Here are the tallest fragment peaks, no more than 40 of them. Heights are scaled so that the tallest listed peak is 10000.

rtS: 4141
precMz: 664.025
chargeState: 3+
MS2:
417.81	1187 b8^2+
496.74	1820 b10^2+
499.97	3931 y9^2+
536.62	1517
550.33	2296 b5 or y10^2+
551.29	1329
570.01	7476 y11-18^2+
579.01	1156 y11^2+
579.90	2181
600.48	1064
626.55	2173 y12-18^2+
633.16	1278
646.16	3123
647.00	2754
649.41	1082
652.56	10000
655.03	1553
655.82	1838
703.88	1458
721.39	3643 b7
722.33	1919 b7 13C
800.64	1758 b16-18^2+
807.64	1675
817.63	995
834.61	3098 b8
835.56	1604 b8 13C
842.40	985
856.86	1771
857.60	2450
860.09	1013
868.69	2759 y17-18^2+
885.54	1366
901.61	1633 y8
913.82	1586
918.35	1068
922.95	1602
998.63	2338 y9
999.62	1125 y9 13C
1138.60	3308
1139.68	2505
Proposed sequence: HVELAGNIGTPNDIEGLIK
Confidence in the match: probable
Close rivals: none found
Modified residues: none | Matched intensity: 45% | Bond coverage: 4 of 18 | Observed mass: 1989.053 Da | Stretches of unproven order: H1-N7, G9-T10, N12-K19

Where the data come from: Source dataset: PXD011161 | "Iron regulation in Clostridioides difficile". Source organism: Clostridioides difficile 050-P50-2011. The sample: material: cells (cytoplasmic proteome); genotype: wild type; treatment: high iron; dose: 15 µM iron; time: exponential growth phase; medium: Clostridium difficile minimal medium (CDMM). The enzyme used for digestion was trypsin. MS2 spectra: CID, acquired on LTQ Orbitrap Elite. Fragment m/z values are accurate only to about 0.5.